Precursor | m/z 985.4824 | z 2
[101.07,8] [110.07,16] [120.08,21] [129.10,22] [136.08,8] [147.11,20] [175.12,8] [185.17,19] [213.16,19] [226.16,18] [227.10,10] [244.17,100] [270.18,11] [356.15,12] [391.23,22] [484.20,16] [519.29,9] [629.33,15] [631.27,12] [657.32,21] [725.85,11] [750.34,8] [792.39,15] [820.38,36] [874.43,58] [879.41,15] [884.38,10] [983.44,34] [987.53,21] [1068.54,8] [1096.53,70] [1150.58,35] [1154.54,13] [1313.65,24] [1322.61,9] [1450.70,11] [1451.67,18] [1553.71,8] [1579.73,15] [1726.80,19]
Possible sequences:
  VLGFCHYYLPEEQFPK [0.99]
PTMs: none
Formula: C95H132N20O24S
Monoisotopic mass: 1968.9444 Da
Precursor error: +3.0 ppm
Backbone bonds with an ion: 13 of 15
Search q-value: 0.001
Precursor neutral mass: 1968.950 Da
Stretches of unproven order: V1-L2, P10-E11
Marked peaks: Q immonium (101.07) | H immonium (110.07) | F immonium (120.08) | y(1)-H2O (129.10) | Y immonium (136.08) | y(1) (147.11) | a(2) (185.17) | b(2) (213.16) | y(2)-H2O (226.16) | int. PE (227.10) | y(2) (244.17) | b(3) (270.18) | int. PEE (356.15) | y(3) (391.23) | int. PEEQ (484.20) | y(4) (519.29) | a(6) (629.33) | int. PEEQF (631.27) | b(6) (657.32) | y(11)++ (725.85) | a(7) (792.39) | b(7) (820.38) | y(7) (874.43) | y(14)++ (879.41) | b(8) (983.44) | a(9) (1068.54) | b(9) (1096.53) | y(9) (1150.58) | y(10) (1313.65) | b(11) (1322.61) | y(11) (1450.70) | b(12) (1451.67) | y(12) (1553.71) | b(13) (1579.73) | b(14) (1726.80)

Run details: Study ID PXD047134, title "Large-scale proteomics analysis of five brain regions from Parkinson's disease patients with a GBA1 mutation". The sample originates from Homo sapiens. Sample conditions: material: brain tissue; clinical group: idiopathic Parkinson's disease. Enzyme used for proteolysis: trypsin. Acquisition: HCD on Q Exactive HF.